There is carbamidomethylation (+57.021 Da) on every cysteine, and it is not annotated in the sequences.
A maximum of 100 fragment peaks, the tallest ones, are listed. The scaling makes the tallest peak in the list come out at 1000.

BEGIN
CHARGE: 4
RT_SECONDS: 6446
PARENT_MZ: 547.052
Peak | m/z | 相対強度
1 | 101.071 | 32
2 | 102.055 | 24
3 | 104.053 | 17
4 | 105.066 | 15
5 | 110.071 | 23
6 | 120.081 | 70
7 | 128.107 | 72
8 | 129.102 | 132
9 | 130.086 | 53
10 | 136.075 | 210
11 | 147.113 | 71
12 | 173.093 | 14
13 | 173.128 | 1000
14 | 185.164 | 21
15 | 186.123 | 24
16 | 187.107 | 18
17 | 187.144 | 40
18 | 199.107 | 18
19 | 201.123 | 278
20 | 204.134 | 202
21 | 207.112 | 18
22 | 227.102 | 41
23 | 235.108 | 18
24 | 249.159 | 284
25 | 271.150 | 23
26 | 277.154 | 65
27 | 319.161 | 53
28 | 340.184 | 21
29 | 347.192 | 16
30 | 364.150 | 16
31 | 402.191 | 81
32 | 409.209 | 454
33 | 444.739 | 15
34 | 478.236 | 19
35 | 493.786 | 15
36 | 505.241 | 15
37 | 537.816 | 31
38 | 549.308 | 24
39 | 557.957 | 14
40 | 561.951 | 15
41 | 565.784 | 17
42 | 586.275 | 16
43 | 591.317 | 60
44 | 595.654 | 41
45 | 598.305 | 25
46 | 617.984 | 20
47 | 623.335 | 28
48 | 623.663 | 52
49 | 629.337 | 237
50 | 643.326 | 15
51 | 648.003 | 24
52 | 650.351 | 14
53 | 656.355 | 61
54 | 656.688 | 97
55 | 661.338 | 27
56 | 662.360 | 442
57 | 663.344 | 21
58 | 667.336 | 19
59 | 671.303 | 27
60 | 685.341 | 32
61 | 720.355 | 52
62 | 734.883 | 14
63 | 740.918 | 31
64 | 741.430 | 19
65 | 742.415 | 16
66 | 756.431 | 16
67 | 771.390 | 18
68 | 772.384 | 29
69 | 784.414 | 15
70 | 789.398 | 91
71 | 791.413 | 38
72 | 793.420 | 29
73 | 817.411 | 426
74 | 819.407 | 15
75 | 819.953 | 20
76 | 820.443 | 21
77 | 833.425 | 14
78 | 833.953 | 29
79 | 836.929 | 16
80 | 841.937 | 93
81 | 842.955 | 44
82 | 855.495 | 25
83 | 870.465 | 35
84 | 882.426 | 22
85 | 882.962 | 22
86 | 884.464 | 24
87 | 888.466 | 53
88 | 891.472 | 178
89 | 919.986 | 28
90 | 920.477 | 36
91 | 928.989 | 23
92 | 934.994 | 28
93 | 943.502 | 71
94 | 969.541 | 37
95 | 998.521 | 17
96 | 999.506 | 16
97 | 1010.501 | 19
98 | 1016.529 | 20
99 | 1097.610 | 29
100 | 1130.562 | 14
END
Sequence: SIVTLQRGSLNQVQRWDGK
Estimated confidence: 99%
Mods: none | Source protein: Myelin P2 protein (PMP2, P02689) | Location: 83-101 | Protein's organism: Homo sapiens | Neutral mass: 2184.179 Da | Residues whose order the peaks leave open: S1-I2, Q6-G8, S9-L10
Ion assignments: Q immonium (101.071) | y(1)-H2O+ (129.102) | y(1)-NH3+ (130.086) | y(1)+ (147.113) | a(2)+ (173.128) | y(2)-H2O+ (186.123) | y(2)-NH3+ (187.107) | b(2)+ (201.123) | y(2)+ (204.134) | y(3)+ (319.161) | y(7)++ (444.739) | y(4)+ (505.241) | y(14)+++ (557.957) | y(9)++ (565.784) | internal QRWD (586.275) | y(15)+++ (595.654) | y(16)+++ (629.337) | y(5)-H2O+ (643.326) | y(5)+ (661.338) | y(17)+++ (662.360) | y(6)-H2O+ (771.390) | y(6)+ (789.398) | b(8)+ (855.495) | y(15)-NH3++ (884.464) | y(7)+ (888.466) | y(16)-NH3++ (934.994) | y(16)++ (943.502) | y(8)-H2O+ (998.521) | y(8)-NH3+ (999.506) | y(8)+ (1016.529) | y(9)+ (1130.562)
Another precursor seems to contribute: YLPELMAEK [z=2] - b(2)+ (277.154) | y(3)+ (347.192) | y(4)+ (478.236) | y(5)+ (591.317) | y(6)+ (720.355) | y(7)+ (817.411)

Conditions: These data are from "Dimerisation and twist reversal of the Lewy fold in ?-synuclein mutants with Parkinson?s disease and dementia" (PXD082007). The sample was taken from Homo sapiens. The digesting enzyme was trypsin. Fragmentation was done with HCD.